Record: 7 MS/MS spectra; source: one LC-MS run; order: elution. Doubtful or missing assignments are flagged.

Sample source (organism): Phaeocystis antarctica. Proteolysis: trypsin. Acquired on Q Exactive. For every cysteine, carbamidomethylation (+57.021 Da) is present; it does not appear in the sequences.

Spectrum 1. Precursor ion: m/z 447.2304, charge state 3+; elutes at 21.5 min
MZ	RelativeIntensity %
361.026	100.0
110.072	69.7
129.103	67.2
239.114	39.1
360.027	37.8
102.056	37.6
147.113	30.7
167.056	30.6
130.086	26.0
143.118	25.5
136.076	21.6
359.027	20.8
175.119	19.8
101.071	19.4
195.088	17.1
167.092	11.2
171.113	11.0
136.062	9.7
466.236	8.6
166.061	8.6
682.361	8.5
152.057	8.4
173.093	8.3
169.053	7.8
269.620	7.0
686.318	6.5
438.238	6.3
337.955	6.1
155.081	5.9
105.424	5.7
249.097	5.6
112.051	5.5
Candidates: no peptide assigned

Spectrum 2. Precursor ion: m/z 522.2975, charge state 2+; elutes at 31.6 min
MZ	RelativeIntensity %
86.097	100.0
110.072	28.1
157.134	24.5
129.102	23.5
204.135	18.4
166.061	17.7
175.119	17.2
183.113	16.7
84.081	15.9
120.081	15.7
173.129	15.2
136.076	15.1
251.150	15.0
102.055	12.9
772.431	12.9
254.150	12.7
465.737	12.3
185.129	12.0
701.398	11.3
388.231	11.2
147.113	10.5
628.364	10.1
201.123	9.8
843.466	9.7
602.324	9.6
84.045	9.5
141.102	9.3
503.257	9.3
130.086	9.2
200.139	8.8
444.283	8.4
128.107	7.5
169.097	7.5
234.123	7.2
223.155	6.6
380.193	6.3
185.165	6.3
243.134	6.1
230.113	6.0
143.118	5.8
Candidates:
  SAIAVVAEQR: favoured, 75%
  SIAAVVAEQR: outside chance, 15%
The order of two neighbouring residues is in doubt.
Fragment assignments, assuming the first: y(1) = 175.119, y(4) = 503.257, y(5) = 602.324, y(6) = 701.398, y(7) = 772.431, b(3)-H2O = 254.150, imm. E-H2O = 84.045, imm. L/I = 86.097, imm. E = 102.055

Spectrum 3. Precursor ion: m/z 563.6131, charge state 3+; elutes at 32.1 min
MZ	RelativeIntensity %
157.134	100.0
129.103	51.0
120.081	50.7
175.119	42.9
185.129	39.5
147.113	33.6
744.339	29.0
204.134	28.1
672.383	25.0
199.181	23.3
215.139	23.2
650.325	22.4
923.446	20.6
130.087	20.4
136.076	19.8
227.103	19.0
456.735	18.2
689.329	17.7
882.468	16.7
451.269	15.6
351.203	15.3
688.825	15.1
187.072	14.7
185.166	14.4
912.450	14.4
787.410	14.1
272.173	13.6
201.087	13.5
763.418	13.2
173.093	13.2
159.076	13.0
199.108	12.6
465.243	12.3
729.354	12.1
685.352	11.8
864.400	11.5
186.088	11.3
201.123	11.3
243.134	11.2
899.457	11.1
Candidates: no peptide assigned

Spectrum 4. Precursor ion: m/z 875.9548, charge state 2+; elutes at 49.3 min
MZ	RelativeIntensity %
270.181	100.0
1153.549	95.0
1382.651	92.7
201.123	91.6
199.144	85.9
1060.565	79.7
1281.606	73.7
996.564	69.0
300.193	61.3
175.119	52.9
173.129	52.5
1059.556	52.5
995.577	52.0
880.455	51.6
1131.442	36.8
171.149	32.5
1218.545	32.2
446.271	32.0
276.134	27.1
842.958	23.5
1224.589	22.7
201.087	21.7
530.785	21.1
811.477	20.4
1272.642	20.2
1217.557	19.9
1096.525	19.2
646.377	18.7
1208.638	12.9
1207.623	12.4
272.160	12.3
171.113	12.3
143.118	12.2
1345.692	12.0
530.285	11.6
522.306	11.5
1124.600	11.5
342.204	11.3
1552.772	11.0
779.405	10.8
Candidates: no confident match

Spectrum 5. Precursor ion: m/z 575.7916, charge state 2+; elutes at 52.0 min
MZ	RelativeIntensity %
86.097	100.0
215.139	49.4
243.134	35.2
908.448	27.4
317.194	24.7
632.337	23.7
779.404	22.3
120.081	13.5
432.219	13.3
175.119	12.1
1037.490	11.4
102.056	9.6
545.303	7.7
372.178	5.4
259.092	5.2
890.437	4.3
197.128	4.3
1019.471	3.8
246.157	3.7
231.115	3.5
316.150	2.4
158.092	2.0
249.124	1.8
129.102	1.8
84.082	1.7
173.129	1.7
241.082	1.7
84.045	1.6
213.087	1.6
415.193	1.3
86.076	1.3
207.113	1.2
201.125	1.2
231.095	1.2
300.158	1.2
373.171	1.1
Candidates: no reliable match

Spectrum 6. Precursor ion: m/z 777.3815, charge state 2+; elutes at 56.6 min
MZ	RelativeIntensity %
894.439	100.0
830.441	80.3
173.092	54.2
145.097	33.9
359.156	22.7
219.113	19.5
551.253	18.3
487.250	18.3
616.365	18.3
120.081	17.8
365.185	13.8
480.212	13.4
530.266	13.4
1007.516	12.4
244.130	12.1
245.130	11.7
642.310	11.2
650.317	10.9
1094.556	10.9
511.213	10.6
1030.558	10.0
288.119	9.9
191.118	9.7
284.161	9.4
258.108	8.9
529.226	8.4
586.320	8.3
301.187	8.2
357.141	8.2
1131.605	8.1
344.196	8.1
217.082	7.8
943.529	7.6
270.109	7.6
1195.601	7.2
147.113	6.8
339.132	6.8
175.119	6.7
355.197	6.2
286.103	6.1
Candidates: unidentified

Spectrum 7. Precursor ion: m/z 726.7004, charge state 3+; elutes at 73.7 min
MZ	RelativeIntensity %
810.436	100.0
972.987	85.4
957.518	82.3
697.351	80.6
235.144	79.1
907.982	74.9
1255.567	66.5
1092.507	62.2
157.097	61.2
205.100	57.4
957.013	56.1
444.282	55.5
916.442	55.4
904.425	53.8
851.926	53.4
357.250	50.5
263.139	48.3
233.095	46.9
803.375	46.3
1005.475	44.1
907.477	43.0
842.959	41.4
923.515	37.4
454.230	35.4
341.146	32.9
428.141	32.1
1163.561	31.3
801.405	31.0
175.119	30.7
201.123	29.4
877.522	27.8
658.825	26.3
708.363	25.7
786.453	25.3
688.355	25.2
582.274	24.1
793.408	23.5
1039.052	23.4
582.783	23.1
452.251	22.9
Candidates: no peptide assigned